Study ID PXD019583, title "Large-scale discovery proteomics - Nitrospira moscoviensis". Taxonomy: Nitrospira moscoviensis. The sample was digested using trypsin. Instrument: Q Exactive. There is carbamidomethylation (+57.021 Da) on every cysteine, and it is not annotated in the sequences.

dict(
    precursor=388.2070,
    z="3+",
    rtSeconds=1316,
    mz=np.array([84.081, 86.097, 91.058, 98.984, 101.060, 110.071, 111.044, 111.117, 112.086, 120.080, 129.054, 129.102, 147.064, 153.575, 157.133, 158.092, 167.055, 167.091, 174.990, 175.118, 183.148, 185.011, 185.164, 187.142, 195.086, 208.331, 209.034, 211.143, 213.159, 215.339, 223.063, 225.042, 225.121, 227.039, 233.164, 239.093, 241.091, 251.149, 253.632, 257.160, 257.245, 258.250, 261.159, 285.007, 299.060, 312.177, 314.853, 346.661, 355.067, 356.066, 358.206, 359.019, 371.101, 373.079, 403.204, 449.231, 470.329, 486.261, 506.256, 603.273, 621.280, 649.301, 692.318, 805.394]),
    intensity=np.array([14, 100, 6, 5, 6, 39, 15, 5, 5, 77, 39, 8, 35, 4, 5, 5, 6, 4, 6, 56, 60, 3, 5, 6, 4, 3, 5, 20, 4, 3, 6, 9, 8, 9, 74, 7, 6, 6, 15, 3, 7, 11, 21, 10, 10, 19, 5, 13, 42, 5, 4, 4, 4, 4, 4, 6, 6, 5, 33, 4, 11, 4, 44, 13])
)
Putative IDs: {"PLFIADGHHR": "secure, 99%"}
Mods: none; Elemental formula: C53H79N17O13; Intensity explained: 65%; Cleavages seen: 8 of 9; Protein match: DUF1015 domain-containing protein (NITMOv2_3738, A0A0K2GH05); Protein positions: 214-223; Organism: Nitrospira moscoviensis; Measured neutral mass: 1161.599 Da; Residues the ladder does not order: P1-L2
Marked peaks:
86.097  imm L/I
110.071  imm H
112.086  imm R-NH3
120.080  imm F
158.092  y1-NH3
167.091  int(GH-CO)
175.118  y1
183.148  a2
195.086  int(GH)
211.143  b2
225.121  y3^2
233.164  int(LF-CO)
253.632  y4^2
261.159  int(LF)
312.177  y2
346.661  y6^2
358.206  b3
403.204  y7^2
449.231  y3
506.256  y4
603.273  y5-H2O
621.280  y5
692.318  y6
805.394  y7